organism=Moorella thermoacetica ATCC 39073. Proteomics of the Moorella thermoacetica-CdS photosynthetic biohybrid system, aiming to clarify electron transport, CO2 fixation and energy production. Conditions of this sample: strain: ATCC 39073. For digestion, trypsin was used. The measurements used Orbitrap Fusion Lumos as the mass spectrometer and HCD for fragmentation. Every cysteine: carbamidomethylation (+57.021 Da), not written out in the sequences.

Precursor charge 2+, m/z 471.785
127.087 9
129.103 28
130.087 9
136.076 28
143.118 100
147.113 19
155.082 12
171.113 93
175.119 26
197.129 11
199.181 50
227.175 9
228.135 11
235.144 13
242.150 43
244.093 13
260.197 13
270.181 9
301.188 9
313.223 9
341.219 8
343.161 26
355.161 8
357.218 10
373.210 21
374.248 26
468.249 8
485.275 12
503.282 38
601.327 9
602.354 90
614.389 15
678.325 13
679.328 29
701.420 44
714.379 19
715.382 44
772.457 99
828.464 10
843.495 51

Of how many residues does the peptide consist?
Residue count: 9.

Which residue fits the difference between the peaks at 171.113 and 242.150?
Observed 71.037, residue mass 71.037, matched to alanine (A).

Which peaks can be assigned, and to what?
- 129.103: y1-H2O
- 130.087: y1-NH3
- 143.118: a2
- 147.113: y1
- 171.113: b2
- 228.135: int. NL
- 242.150: b3
- 244.093: int. EN
- 260.197: y2
- 270.181: int. AVV
- 313.223: a4
- 341.219: b4
- 343.161: int. VEN
- 485.275: y4-H2O
- 503.282: y4
- 602.354: y5
- 701.420: y6
- 772.457: y7
- 843.495: y8

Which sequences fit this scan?
VAAVVENLK, probability 0.99

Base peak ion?
The signal at m/z 143.118 corresponds to a2, namely the first 2 residues (VA), charge 1+, minus CO.

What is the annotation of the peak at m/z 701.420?
Peak at m/z 701.420, assigned y6: the last 6 residues (VVENLK), charge 1+.